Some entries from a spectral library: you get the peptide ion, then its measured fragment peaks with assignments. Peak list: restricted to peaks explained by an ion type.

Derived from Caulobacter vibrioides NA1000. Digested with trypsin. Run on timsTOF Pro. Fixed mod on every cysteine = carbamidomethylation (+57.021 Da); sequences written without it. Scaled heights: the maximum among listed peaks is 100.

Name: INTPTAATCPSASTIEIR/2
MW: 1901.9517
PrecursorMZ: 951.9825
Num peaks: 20
329.18 1 b3
417.24 9 y3
530.32 5 y4
580.30 2 b6-H2O
581.29 2 b6-NH3
598.32 6 b6
653.32 1 y12^2
718.41 2 y6
752.39 2 b8-H2O
778.90 1 y15-H2O^2
779.39 1 y15-NH3^2
789.46 2 y7
930.44 3 b9
973.53 4 y9
1133.56 2 y10
1234.61 3 y11
1305.64 3 y12
1477.75 2 y14
1574.78 29 y15
1902.96 100 prec
Est. probability: 99%